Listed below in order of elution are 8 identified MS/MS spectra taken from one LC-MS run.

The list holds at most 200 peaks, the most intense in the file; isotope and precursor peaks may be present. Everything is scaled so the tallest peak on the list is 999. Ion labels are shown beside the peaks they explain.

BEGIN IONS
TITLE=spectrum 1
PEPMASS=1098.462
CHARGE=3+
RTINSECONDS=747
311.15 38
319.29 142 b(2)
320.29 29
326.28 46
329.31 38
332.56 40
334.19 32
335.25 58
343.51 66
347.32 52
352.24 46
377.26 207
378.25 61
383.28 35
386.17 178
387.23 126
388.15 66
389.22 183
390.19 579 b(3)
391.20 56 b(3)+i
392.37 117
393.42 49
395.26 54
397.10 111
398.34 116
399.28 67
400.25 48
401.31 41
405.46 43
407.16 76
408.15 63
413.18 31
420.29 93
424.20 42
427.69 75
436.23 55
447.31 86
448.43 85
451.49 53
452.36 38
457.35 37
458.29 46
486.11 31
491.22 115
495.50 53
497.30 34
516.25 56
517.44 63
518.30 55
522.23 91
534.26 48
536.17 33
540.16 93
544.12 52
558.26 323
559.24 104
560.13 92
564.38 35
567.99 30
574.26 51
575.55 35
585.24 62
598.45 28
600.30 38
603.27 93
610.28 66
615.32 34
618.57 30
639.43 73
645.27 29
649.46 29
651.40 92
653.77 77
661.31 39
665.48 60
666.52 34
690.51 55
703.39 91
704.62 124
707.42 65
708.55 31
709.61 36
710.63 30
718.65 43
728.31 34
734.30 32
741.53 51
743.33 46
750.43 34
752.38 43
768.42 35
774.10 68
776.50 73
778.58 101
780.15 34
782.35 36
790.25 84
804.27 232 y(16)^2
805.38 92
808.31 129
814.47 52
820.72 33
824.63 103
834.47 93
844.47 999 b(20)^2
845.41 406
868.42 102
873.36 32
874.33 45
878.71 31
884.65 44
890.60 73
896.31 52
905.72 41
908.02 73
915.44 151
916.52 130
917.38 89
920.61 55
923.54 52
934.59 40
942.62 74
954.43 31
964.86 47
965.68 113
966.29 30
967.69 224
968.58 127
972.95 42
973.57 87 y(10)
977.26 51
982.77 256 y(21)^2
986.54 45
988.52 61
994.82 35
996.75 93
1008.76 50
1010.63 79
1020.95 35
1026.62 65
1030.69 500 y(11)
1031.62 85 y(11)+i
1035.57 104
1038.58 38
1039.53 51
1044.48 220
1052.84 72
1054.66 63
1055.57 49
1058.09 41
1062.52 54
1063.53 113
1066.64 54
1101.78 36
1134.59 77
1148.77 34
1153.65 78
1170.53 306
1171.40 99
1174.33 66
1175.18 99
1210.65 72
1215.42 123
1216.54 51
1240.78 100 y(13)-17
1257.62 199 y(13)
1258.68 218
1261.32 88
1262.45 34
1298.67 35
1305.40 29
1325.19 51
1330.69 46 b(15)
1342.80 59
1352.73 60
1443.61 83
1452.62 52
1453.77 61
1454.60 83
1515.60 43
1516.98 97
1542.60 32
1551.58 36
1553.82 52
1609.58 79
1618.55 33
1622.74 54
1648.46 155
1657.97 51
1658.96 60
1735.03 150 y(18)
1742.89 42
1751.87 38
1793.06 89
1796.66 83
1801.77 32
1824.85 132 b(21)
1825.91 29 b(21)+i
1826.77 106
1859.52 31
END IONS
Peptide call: [Acetyl]-M[Oxidation]EAPGSGSGDGGGDPGGDGAHPDARGPSSGPC[Carbamidomethyl]AAAR - 90%
Theoretical neutral mass: 3292.3494 Da; Matched intensity: 22%; Bonds covered: 9 of 35; Observed mass: 3292.364 Da; Order taken from the database: M1-E2, P4-P15, G16-D18, G19-A20, P22-D23, A24-R25, P27-R36

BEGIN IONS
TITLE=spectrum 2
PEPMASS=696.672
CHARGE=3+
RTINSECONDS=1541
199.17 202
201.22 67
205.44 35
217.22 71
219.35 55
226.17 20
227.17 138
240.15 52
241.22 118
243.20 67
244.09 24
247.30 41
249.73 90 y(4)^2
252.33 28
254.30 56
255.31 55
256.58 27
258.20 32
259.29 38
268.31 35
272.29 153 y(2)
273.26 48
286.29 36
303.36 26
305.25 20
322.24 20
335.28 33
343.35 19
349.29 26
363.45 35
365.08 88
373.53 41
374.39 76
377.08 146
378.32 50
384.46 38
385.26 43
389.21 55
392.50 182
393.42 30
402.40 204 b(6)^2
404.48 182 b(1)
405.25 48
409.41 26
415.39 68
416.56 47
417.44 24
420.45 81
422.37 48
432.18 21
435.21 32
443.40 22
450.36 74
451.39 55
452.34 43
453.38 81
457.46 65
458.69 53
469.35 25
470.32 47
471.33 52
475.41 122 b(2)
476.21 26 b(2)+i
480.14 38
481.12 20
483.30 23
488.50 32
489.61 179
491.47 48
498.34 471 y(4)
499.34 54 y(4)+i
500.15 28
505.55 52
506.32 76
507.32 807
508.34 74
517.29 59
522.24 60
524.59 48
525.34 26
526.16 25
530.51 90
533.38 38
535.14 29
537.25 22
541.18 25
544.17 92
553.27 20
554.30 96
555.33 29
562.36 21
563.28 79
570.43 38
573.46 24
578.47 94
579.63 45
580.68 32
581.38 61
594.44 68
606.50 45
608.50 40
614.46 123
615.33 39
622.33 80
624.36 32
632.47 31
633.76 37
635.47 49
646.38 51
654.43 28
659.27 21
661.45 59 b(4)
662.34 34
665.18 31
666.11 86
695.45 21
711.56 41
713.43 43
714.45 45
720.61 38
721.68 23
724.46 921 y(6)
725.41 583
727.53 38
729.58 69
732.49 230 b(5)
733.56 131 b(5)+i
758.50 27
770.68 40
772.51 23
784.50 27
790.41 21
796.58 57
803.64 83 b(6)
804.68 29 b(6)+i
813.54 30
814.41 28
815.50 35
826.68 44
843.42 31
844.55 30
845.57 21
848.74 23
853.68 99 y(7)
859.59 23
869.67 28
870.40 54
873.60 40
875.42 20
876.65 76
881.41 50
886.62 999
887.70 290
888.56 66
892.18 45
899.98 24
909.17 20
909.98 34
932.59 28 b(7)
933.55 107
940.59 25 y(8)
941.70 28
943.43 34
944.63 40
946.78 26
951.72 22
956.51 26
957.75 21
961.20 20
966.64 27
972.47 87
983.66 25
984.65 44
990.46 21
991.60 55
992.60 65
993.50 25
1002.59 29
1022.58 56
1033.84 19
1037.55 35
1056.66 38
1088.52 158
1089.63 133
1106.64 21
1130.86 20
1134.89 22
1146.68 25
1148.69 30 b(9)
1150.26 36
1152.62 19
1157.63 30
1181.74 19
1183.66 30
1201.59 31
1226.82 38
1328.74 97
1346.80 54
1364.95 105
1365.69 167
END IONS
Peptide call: [iTRAQ8plex]-VAGEAAETDSEPEPEPR - 99%
Theoretical neutral mass: 2086.9962 Da; Matched intensity: 21%; Bonds covered: 11 of 16; Observed mass: 2086.994 Da; Order taken from the database: G3-E4, T8-D9, P12-E13, P14-E15, P16-R17

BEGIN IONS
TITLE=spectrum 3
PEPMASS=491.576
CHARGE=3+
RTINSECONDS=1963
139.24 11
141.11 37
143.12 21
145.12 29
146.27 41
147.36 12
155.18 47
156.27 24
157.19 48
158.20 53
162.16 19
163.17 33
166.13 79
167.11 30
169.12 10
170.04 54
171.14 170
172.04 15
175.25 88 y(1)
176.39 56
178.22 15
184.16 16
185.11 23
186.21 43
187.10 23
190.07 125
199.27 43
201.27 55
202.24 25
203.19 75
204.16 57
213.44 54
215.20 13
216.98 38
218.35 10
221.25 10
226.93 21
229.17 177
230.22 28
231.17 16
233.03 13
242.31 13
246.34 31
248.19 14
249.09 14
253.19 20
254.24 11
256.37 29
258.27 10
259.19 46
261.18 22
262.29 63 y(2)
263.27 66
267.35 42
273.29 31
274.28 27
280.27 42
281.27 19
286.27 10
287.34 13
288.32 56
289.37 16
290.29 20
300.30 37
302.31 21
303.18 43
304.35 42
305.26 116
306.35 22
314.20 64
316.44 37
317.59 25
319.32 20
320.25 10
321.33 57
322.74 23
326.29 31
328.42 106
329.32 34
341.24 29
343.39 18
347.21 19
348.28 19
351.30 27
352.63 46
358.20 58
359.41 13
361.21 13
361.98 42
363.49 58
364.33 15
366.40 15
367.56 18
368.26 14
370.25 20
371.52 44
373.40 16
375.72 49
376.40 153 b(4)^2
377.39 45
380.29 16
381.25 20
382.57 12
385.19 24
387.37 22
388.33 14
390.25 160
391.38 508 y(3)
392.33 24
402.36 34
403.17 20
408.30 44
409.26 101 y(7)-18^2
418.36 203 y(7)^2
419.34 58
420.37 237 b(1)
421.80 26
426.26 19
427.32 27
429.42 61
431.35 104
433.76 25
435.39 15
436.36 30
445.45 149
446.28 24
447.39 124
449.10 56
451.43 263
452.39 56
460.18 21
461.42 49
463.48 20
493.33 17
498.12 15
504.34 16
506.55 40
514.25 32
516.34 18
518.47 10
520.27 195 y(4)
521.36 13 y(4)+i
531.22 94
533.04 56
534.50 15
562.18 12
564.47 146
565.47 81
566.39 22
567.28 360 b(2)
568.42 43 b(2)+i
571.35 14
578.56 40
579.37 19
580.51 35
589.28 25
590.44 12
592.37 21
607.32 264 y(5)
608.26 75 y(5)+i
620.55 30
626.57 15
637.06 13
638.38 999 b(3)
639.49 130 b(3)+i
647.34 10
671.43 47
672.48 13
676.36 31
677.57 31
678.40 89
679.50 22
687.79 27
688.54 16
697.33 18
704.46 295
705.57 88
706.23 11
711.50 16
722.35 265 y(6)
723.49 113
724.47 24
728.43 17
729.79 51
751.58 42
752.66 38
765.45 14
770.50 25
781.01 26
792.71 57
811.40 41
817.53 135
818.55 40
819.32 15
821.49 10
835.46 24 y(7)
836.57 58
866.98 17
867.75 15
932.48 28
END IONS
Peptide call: [iTRAQ8plex]-DFALDSEESR - 99%
Theoretical neutral mass: 1471.7098 Da; Matched intensity: 34%; Bonds covered: 9 of 9; Observed mass: 1471.706 Da; Order taken from the database: none

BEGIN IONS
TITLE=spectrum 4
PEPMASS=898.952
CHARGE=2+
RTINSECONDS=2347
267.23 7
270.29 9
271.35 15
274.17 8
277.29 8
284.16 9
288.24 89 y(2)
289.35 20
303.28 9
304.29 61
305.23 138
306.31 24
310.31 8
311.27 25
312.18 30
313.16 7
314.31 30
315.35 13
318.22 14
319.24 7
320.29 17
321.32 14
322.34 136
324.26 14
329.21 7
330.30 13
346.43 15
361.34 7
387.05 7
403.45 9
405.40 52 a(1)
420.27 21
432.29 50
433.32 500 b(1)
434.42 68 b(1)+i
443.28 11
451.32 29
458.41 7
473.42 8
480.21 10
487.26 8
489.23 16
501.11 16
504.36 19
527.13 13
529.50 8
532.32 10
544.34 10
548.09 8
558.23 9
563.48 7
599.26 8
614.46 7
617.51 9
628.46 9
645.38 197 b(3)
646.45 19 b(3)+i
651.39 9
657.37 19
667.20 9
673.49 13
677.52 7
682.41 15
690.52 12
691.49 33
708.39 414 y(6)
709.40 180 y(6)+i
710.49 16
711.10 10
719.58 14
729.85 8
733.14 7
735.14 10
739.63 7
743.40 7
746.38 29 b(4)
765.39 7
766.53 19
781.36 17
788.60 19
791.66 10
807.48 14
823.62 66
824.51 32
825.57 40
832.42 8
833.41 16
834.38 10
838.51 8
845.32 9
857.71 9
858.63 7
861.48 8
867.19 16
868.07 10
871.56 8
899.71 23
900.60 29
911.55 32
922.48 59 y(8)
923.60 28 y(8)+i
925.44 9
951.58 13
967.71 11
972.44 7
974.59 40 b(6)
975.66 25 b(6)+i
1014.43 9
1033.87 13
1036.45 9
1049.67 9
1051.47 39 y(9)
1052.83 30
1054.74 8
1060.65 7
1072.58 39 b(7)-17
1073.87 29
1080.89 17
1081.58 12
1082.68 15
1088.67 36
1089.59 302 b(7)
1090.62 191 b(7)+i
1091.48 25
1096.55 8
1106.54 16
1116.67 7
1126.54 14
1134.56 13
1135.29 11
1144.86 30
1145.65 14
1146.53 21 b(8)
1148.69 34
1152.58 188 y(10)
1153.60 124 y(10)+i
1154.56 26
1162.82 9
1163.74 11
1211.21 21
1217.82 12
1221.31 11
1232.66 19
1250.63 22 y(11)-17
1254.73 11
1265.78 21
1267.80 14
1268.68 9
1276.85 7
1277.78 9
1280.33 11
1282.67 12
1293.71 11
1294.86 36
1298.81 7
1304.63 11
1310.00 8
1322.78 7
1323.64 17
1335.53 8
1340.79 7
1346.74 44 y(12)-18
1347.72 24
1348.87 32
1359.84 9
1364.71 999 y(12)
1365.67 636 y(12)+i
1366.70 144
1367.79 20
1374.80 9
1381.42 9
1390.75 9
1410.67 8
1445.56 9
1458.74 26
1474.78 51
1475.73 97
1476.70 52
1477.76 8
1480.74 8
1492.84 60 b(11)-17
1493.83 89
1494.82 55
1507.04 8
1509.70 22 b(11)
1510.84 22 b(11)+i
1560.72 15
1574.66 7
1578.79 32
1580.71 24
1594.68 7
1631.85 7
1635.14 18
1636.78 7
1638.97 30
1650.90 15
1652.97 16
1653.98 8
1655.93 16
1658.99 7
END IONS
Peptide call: [iTRAQ8plex]-QPDTEVDGFSELR - 99%
Theoretical neutral mass: 1795.8895 Da; Matched intensity: 58%; Bonds covered: 8 of 12; Observed mass: 1795.889 Da; Order taken from the database: P2-D3, F9-E11, L12-R13

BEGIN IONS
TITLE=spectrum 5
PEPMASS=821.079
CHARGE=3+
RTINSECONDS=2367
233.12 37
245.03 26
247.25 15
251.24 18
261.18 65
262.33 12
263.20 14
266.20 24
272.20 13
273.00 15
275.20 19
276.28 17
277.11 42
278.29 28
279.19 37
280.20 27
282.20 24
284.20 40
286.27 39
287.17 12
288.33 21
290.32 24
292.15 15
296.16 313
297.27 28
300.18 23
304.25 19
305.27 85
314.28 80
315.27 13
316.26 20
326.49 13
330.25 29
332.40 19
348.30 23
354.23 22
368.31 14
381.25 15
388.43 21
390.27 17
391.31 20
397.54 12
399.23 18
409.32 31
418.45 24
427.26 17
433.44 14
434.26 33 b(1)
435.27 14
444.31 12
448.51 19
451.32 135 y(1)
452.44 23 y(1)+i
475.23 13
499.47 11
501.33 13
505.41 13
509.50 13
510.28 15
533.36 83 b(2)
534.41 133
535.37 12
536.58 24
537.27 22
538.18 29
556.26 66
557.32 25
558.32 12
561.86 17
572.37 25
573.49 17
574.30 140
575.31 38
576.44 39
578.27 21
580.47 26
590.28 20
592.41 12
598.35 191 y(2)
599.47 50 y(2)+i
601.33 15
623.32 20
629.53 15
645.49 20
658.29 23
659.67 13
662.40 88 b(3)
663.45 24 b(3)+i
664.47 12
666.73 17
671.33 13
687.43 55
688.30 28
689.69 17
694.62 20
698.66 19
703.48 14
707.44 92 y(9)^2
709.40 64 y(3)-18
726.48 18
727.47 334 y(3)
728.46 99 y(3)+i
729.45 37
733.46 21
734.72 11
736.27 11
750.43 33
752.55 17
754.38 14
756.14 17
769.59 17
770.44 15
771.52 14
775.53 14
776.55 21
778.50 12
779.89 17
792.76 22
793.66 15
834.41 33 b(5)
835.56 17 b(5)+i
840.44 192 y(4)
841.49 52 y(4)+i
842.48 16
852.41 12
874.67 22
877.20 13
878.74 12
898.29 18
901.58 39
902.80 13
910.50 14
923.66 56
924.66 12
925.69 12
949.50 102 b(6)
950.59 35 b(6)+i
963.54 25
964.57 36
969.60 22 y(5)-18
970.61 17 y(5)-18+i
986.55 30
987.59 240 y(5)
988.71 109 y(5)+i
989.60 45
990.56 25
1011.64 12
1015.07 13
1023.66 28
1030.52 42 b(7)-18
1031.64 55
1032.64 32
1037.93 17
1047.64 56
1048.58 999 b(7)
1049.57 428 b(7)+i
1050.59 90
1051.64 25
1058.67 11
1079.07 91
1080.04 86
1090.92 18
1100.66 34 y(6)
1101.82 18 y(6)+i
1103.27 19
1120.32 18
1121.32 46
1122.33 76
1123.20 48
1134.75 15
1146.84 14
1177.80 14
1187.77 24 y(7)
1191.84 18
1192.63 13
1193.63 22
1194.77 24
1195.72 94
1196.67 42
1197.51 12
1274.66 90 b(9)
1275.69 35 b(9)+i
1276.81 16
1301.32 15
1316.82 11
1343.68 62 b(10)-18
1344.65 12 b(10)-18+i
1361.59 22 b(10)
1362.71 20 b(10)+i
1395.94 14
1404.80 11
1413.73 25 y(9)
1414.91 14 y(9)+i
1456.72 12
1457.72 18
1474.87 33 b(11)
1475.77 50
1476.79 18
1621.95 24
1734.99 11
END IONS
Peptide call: [iTRAQ8plex]-EVEGDDVPESIM[Oxidation]LEM[Oxidation]K[iTRAQ8plex] - 99%
Theoretical neutral mass: 2460.2225 Da; Matched intensity: 46%; Bonds covered: 13 of 15; Observed mass: 2460.215 Da; Order taken from the database: G4-D5, P8-E9

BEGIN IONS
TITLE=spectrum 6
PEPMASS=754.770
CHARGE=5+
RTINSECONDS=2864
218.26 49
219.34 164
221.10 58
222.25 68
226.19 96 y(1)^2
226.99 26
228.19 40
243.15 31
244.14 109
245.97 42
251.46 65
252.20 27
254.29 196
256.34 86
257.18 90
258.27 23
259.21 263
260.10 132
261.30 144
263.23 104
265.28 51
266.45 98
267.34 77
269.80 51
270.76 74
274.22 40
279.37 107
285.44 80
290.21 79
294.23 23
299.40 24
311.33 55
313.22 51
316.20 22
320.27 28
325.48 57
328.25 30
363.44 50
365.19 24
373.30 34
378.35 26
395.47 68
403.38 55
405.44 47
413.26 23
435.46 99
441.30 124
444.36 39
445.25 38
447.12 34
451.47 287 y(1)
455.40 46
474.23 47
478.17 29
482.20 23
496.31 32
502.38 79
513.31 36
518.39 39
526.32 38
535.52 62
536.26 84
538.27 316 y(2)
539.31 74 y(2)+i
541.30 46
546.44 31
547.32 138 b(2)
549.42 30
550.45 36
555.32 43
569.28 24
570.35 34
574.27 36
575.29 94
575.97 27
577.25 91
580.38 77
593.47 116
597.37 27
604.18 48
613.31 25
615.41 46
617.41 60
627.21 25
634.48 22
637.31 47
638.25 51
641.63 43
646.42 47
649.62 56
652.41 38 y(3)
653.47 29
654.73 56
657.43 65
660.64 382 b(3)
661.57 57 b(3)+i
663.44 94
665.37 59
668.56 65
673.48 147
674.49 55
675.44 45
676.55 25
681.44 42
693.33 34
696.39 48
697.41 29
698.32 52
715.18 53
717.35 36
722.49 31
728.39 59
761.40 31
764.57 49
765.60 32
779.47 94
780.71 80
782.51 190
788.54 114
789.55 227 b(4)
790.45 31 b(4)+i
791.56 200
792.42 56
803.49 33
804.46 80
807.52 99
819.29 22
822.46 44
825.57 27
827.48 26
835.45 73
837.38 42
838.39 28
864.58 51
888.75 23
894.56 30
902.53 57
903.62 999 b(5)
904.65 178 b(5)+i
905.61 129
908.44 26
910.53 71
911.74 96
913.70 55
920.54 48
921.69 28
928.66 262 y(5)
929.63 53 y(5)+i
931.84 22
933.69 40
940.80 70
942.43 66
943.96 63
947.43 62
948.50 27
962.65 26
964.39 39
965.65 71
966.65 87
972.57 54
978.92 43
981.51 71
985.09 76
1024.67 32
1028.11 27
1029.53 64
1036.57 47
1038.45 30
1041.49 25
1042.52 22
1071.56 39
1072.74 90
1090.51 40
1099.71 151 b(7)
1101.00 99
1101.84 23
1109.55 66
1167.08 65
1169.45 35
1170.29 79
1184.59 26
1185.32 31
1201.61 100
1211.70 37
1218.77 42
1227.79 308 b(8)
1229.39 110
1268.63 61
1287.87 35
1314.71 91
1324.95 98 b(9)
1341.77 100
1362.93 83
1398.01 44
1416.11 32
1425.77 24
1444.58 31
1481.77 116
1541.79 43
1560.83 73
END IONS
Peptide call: [iTRAQ8plex]-ELLENPVQPINDM[Oxidation]SYFGC[Carbamidomethyl]LDSVM[Oxidation]ENSK[iTRAQ8plex] - 99%
Theoretical neutral mass: 3768.8146 Da; Matched intensity: 26%; Bonds covered: 11 of 26; Observed mass: 3768.814 Da; Order taken from the database: E1-L2, P6-V7, I10-V22, M23-E24

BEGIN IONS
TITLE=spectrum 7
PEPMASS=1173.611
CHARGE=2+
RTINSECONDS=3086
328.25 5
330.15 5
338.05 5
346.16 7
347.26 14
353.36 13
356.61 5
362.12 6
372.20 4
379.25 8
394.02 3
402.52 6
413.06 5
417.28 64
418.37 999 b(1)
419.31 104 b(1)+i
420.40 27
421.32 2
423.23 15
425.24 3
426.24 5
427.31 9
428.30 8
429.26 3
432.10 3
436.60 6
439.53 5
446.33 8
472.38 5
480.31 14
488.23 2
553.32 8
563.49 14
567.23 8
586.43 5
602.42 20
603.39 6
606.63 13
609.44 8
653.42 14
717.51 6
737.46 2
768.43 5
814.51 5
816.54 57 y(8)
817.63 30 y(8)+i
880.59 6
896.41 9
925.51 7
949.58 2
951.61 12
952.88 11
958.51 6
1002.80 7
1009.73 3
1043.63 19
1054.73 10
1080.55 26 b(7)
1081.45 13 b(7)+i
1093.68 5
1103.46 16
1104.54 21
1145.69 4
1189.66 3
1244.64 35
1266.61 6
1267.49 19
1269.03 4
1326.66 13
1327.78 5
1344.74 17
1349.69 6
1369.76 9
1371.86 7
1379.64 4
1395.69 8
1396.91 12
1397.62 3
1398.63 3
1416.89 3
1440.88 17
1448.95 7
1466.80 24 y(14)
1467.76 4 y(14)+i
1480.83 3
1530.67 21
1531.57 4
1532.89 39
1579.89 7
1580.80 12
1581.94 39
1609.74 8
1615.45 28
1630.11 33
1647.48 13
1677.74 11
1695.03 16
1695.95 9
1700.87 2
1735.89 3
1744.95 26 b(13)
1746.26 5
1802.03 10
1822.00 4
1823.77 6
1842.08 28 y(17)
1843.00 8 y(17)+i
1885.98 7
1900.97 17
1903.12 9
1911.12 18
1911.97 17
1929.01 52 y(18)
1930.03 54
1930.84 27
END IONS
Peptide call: [iTRAQ8plex]-ISFDLAEYTADVDGVGTLR - 99%
Theoretical neutral mass: 2345.2058 Da; Matched intensity: 55%; Bonds covered: 6 of 18; Observed mass: 2345.207 Da; Order taken from the database: F3-L5, A6-E7, Y8-D11, V12-D13, G14-R19

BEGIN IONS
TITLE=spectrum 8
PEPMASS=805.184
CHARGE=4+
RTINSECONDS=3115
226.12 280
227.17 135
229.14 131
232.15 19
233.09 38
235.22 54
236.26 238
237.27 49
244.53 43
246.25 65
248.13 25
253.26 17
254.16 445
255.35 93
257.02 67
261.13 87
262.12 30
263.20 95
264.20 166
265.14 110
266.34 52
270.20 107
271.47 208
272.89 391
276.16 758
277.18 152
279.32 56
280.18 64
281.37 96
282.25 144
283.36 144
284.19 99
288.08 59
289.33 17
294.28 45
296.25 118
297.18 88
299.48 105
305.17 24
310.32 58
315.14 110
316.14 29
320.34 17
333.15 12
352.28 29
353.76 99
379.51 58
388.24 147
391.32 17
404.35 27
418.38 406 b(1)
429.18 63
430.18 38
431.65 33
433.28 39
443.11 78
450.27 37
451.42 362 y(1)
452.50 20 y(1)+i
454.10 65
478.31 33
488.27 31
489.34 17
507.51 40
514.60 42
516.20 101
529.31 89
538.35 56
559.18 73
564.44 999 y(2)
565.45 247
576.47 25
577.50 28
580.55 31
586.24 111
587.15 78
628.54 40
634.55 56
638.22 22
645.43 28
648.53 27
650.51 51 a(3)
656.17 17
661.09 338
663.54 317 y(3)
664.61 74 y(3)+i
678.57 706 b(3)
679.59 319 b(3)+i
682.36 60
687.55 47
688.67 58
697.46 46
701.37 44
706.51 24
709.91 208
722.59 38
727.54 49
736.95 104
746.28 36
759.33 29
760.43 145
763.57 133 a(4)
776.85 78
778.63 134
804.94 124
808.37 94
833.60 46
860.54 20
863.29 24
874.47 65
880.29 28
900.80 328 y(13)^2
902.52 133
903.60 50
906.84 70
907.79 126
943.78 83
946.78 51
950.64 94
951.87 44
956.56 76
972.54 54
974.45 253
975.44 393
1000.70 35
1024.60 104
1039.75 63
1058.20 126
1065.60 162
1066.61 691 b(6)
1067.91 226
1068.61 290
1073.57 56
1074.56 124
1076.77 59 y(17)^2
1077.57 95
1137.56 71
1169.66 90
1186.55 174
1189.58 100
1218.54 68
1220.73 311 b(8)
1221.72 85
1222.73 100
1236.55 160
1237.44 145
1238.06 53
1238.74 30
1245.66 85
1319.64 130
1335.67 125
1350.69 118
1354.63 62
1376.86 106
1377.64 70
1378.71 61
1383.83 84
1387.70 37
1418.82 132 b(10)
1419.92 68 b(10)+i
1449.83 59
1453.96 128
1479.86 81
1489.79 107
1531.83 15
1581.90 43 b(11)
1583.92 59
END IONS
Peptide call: [iTRAQ8plex]-IFLIDC[Carbamidomethyl]PGVVYPSEDSETDIVLK[iTRAQ8plex] - 99%
Theoretical neutral mass: 3216.7089 Da; Matched intensity: 26%; Bonds covered: 9 of 22; Observed mass: 3216.707 Da; Order taken from the database: F2-L3, I4-C6, P7-G8, P12-I20

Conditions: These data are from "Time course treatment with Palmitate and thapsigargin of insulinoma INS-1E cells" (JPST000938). This sample is of Rattus rattus origin. Sample conditions: material: INS-1E insulinoma cells; strain: INS-1E. Cleaved with trypsin. MS instrument: LTQ Orbitrap Velos | fragmentation: CID. Fragment m/z values are accurate only to about 0.5.